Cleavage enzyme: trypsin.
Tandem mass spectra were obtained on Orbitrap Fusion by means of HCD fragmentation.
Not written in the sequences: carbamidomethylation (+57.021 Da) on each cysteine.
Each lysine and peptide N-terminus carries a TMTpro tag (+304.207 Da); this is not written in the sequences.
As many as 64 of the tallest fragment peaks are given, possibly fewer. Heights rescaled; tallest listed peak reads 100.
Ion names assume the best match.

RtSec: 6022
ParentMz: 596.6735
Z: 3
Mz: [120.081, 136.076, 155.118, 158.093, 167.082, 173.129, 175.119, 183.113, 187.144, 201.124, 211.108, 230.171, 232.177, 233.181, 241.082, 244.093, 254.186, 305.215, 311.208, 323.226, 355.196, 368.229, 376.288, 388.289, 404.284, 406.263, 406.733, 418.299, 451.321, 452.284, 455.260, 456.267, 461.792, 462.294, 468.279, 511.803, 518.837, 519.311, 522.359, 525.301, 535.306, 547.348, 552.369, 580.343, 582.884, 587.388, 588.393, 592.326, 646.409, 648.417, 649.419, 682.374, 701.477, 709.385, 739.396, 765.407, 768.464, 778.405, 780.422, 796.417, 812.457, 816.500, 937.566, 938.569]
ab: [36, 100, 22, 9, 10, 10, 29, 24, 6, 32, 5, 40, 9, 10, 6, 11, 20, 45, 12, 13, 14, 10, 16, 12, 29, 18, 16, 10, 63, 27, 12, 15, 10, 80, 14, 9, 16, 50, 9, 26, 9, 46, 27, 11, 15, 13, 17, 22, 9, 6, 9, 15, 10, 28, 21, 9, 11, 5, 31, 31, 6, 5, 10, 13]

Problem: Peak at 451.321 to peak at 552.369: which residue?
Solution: Gap of 101.048 observed, consistent with residue mass 101.048 for threonine (T).

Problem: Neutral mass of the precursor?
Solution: The calculation (m/z − 1.00728) × 3 returns 1786.999 Da.

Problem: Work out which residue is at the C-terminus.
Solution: K = lysine.

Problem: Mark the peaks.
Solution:
- 451.321: y1 +K
- 552.369: y2 +T
- 452.284: b1 +F
- 580.343: b2 +Q
- 709.385: b3 +E
- 780.422: b4 +A
- 120.081: F immonium
- 305.215: tag ion

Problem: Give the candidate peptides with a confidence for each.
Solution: FQEAVEEVTK
Conf.: almost certain